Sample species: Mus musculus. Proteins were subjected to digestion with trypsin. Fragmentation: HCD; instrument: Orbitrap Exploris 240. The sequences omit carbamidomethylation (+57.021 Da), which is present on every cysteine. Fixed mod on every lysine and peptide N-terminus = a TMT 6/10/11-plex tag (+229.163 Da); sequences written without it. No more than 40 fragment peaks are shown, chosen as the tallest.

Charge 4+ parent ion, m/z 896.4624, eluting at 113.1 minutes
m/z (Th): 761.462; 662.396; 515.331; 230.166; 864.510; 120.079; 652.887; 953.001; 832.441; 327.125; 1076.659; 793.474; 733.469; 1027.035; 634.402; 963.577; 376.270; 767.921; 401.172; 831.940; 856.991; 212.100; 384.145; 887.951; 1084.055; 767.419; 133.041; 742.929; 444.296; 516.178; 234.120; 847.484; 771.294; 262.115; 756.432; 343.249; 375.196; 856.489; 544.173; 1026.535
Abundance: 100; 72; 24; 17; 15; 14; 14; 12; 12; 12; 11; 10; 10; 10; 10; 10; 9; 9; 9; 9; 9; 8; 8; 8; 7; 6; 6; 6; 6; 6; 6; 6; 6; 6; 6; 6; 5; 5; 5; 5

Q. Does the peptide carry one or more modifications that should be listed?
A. No, there is none to report.

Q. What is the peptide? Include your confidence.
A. ITAFVPNDGCLNFIEENDEVLVAGFGRK
ID confidence: very high

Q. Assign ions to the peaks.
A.
120.08  imm. F
133.04  imm. C(cam)
212.10  internal PN
230.17  cleaved tag
234.12  internal NF-CO
262.12  internal NF
327.13  internal PND
343.25  b1
375.20  internal LNF
376.27  y1
384.15  internal PNDG
444.30  b2
515.33  b3
544.17  internal PNDGC
634.40  a4
652.89  y10++
662.40  b4
733.47  a5
761.46  b5
767.42  y12++
767.92  y12++ iso1
793.47  y5
831.94  y13++
832.44  y13++ iso1
847.48  y6-NH3
864.51  y6
887.95  y14-NH3++
953.00  y15++
963.58  y7
1026.54  y16++
1027.04  y16++ iso1
1076.66  y8

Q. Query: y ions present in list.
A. y1, y5, y6, y7, y8, y10, y12, y13, y15 and y16.

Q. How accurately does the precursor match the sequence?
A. Calculation gives m/z 896.4721, hence an error of -10.8 ppm.